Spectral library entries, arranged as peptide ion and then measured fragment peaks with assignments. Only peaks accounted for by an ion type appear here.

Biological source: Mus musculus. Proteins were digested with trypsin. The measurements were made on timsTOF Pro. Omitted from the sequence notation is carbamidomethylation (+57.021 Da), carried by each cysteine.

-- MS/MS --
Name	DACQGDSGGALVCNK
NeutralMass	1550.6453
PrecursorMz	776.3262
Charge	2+
m/z (Th) | relative abundance | Annotation
818.4107 | 100 | y(8)
1077.5044 | 99 | y(11)
674.7806 | 99 | y(13)-NH3++
1205.5536 | 50 | y(12)
683.2980 | 41 | y(13)++
905.4444 | 38 | y(9)
1015.3885 | 30 | b(11)-NH3
704.3619 | 23 | y(6)
734.2510 | 22 | b(7)
421.1791 | 20 | y(3)
594.2727 | 20 | y(12)-H2O++
830.2708 | 17 | b(9)-H2O
1003.4625 | 16 | y(10)-NH3
633.3265 | 15 | y(5)
Reliability: 0.99

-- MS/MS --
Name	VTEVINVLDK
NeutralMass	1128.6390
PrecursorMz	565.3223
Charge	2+
m/z (Th) | relative abundance | Annotation
929.5233 | 100 | y(8)
800.4811 | 74 | y(7)
701.4123 | 68 | y(6)
1030.5728 | 49 | y(9)
588.3280 | 37 | y(5)
474.2877 | 18 | y(4)
656.3538 | 13 | b(6)
330.1625 | 13 | b(3)
312.1512 | 12 | b(3)-H2O
375.2191 | 11 | y(3)
456.2401 | 9 | internal EVIN
327.2015 | 8 | internal VIN
571.2980 | 8 | y(5)-NH3
911.5164 | 7 | y(8)-H2O
1012.5613 | 6 | y(9)-H2O
442.2249 | 4 | internal NVLD
684.3816 | 4 | y(6)-NH3
228.1320 | 4 | internal IN
262.1351 | 3 | y(2)
429.2263 | 3 | b(4)
783.4548 | 3 | y(7)-NH3
737.4096 | 2 | b(7)-H2O
755.4232 | 2 | b(7)
201.1248 | 2 | b(2)
440.2797 | 2 | internal INVL
628.3615 | 2 | a(6)
524.3020 | 2 | b(5)-H2O
638.3425 | 2 | b(6)-H2O
639.3297 | 1 | b(6)-NH3
Reliability: 0.99